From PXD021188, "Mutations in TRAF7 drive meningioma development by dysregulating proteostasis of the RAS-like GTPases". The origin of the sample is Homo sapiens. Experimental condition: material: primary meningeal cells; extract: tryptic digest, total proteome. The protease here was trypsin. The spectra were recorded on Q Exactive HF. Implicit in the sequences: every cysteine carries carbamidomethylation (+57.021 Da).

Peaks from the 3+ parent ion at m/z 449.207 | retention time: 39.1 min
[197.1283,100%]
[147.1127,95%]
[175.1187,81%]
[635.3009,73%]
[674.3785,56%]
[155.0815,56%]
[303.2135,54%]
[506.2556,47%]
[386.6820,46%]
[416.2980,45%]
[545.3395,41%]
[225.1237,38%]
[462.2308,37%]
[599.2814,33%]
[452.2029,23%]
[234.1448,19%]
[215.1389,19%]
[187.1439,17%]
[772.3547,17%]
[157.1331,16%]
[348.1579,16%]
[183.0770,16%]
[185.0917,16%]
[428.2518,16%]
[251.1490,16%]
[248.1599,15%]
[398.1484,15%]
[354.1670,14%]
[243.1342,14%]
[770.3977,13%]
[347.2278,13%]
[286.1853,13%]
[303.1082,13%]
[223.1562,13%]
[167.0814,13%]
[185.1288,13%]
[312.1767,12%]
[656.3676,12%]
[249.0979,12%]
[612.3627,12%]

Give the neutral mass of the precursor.
It comes to 1344.599 Da, via (m/z − 1.00728) × 3.

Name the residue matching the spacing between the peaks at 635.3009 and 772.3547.
The match is histidine (H): gap 137.0538, residue mass 137.0589.

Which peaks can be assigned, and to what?
147.11	y1
183.08	b2-H2O
248.16	y2
386.68	y7^2
398.15	internal EMH
452.20	y8^2
506.26	y5
635.30	y6
772.35	y7

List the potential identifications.
EAIEMHENGSTK (0.99)